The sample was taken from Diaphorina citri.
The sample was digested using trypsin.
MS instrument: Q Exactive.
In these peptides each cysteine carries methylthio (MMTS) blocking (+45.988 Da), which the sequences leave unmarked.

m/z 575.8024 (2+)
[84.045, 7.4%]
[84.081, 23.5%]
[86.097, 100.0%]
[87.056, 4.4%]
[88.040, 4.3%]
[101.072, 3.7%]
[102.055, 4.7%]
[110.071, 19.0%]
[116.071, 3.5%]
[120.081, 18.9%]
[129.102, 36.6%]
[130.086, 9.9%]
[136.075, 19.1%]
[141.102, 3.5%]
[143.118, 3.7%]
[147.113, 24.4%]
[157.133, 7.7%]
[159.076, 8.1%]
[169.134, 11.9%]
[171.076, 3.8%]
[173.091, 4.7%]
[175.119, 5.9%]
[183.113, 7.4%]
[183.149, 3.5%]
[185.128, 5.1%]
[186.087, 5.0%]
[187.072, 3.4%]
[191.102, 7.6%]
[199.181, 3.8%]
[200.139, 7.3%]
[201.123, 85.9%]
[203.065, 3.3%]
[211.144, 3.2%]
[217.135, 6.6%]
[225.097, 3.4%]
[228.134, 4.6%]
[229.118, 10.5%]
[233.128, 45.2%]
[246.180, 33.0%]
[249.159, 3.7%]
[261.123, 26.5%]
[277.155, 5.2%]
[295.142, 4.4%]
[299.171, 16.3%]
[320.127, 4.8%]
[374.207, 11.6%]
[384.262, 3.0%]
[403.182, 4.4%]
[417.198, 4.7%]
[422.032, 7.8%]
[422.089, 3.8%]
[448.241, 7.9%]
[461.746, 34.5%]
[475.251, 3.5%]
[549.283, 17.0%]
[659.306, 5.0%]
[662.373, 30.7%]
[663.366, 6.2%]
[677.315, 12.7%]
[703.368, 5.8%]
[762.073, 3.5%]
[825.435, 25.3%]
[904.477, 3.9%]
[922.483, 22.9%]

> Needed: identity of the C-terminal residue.
That is lysine (K).

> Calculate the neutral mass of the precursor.
Computed: 1149.590 Da. Method: (m/z − 1.00728) × 2.

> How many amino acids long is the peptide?
The peptide is 10 residues long.

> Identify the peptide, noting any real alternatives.
DLPYLTSDVK
ID confidence: 99%

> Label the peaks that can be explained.
147.113 = y1, 246.180 = y2, 448.241 = y4, 549.283 = y5, 662.373 = y6, 825.435 = y7, 922.483 = y8, 461.746 = y8²⁺, 229.118 = b2, 703.368 = b6, 129.102 = y1-H2O, 130.086 = y1-NH3, 904.477 = y8-H2O, 88.040 = a1, 201.123 = a2, 183.149 = int LP-CO, 203.065 = int SD, 211.144 = int LP, 233.128 = int PY-CO, 249.159 = int YL-CO, 261.123 = int PY, 277.155 = int YL, 374.207 = int LPY, 403.182 = int TSDV, 417.198 = int LTSD, 475.251 = int PYLT, 677.315 = int PYLTSD, 84.081 = imm. K-NH3, 86.097 = imm. L/I, 136.075 = imm. Y